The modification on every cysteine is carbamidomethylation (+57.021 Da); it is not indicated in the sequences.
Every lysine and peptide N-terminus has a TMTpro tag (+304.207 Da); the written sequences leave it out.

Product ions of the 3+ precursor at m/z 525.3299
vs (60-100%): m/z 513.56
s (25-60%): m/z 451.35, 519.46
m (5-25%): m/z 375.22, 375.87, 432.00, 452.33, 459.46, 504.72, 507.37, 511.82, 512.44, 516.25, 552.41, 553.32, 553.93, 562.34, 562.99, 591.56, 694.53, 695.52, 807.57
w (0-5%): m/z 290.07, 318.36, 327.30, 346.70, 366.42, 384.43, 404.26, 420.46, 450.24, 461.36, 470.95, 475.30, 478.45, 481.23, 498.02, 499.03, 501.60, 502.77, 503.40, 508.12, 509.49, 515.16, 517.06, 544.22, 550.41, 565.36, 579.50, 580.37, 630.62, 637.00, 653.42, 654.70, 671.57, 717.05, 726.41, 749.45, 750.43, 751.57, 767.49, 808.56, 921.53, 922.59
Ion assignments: 375.22 [y(4)-H2O++], 384.43 [y(4)++], 451.35 [y(1)], 452.33 [y(1) 13C], 511.82 [b(6)++], 519.46 [prec-H2O+++], 552.41 [y(2)], 553.32 [a(2) or b(7)-H2O++], 653.42 [y(3)], 694.53 [b(3)], 695.52 [b(3) 13C], 767.49 [y(4)], 807.57 [b(4)], 808.56 [b(4) 13C], 921.53 [b(5)], 922.59 [b(5) 13C]
First choice: LYLLNTTK - 0.98
Explained intensity: 41%
Backbone bonds with an ion: 5 of 7
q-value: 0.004
Protein match: DNA mismatch repair protein Mlh1 (MLH1, P40692)
Measured neutral mass: 1572.968 Da
Stretches of unproven order: L1-L3

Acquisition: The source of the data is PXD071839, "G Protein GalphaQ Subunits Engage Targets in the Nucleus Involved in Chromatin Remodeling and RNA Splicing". The sample derives from Homo sapiens. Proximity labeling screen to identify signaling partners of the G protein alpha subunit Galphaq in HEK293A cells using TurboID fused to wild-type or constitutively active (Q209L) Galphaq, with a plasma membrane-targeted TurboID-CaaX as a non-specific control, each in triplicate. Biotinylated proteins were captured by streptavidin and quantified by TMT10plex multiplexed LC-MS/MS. Recorded for this sample: strain: HEK293A; material: cells; extract: streptavidin pulldown of biotinylated proteins; multiplexed conditions: Galphaq(Q209L)-TurboID, Galphaq(wild type)-TurboID, TurboID-CaaX control. Cleaved with trypsin. The measurements used Orbitrap Fusion as the mass spectrometer and CID for fragmentation. Fragments were measured at unit resolution, so match them within 0.5 m/z.